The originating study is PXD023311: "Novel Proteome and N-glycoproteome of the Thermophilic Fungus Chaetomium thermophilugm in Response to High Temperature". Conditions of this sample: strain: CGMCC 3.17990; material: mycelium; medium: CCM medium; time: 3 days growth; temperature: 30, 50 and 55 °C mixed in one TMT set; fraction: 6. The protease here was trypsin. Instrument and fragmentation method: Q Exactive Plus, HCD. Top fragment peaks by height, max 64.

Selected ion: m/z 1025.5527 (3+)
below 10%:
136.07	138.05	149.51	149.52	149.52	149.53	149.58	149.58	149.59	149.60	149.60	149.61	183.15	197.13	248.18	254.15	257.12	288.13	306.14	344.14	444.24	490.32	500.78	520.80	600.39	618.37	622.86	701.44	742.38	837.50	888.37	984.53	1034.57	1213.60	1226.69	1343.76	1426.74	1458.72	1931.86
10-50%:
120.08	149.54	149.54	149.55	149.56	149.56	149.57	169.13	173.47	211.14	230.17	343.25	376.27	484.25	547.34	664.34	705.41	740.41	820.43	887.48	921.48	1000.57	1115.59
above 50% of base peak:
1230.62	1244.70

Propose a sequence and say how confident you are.
1. (+229.16)-LPANDFLDDPVGFTVPLLTDSAGNK(+229.16) (prob. 99%)

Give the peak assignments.
120.08 (Imm-F), 169.13 (PV-CO internal), 183.15 (PL-CO internal), 197.13 (PV internal), 211.14 (PL internal), 230.17 (tag ion), 254.15 (PVG internal), 288.13 (GFT-H2O internal), 306.14 (GFT internal), 343.25 (b1), 344.14 (LDD internal), 376.27 (y1), 490.32 (y2), 547.34 (y3), 618.37 (y4), 622.86 (y10++), 705.41 (y5), 740.41 (b5), 820.43 (y6), 887.48 (b6), 921.48 (y7), 1000.57 (b7), 1034.57 (y8), 1115.59 (b8), 1213.60 (b9-NH3), 1226.69 (y10-H2O), 1230.62 (b9), 1244.70 (y10), 1343.76 (y11), 1426.74 (b11)

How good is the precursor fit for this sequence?
The error is -0.5 ppm, given a calculated m/z of 1025.5532.

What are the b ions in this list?
b1, b5, b6, b7, b8, b9 and b11.